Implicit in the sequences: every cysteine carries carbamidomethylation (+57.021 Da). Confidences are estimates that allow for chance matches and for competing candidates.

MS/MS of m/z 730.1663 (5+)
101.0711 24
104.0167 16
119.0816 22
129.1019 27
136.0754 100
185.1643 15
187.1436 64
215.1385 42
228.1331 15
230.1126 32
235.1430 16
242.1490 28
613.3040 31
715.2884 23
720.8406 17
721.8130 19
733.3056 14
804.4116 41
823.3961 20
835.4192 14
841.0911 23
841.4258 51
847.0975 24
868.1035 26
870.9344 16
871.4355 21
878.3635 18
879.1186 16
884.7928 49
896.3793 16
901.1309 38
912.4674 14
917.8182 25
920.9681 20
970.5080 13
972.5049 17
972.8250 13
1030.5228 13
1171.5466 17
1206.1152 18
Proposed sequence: TQGGSQSSYVLQTEELVVNKQQRETKN[Deamidated]SHQNK, probability 0.40 / TQGGSQSSYVLQTEELVVN[Deamidated]KQQRETKNSHQNK, probability 0.20 / TQGGSQSSYVLQTEELVVNKQQ[Deamidated]RETKNSHQNK, probability 0.10 / TQGGSQSSYVLQTEELVVNKQ[Deamidated]QRETKNSHQNK, probability 0.10
These differ only in where the modification sits.
Ion assignments for the first candidate:
- imm. Y, 136.08
- y22+++, 884.79
- y20+++, 804.41
- b2+, 230.11
- y5+, 613.30
- y1-H2O+, 129.10
- y23+++, 917.82
- y21+++, 847.10
- imm. Q, 101.07
- y14++ M+1, 871.44
- y20++, 1206.12
- b9-H2O+, 878.36
- b9+, 896.38
- y14++, 870.93
- b8+, 733.31

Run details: In terms of species, the sample is from Homo sapiens. Recorded for this sample: material: ejaculated spermatozoa. The protease used was trypsin. The experiment used HCD for fragmentation.